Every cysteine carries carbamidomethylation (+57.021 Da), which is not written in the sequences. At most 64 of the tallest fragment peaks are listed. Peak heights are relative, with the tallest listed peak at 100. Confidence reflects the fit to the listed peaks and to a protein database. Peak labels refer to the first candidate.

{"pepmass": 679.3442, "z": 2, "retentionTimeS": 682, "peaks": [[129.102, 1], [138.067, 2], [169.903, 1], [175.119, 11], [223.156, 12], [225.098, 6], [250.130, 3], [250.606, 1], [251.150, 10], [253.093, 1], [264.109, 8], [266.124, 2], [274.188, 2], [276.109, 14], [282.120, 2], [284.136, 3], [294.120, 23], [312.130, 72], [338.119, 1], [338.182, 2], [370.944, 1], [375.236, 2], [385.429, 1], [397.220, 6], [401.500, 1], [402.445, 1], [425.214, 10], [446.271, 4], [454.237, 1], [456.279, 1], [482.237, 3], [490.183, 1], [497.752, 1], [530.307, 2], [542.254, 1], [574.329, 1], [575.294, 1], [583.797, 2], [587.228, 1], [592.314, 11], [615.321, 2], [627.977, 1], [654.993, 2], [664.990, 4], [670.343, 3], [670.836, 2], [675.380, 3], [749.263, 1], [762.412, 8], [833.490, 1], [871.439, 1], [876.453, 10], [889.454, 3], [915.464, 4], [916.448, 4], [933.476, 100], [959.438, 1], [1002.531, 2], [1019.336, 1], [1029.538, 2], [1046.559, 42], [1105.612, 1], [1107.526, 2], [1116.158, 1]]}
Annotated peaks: 175.119 y1, 274.188 y2, 375.236 y3, 446.271 y4, 574.329 y5, 675.380 y6, 762.412 y7, 876.453 y8, 933.476 y9, 1046.559 y10, 592.314 y11(2+), 312.130 b3, 425.214 b4, 482.237 b5, 915.464 y9-H2O, 916.448 y9-NH3, 1029.538 y10-NH3, 583.797 y11-NH3(2+), 294.120 b3-H2O, 284.136 a3, 397.220 a4, 670.343 precursor-H2O(2+), 670.836 precursor-NH3(2+), 223.156 int HI-CO, 225.098 int SH, 251.150 int HI, 338.182 int SHI
Putative peptide: SSHIGNSTQATVR
Assignment confidence: very high, 99%
Runners-up: none close
Protein match: Atlastin-3 (ATL3, Q6DD88) | Protein positions: 515-527 | Stretches of unproven order: none

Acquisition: Species: Homo sapiens. Peptide fragmentation: HCD.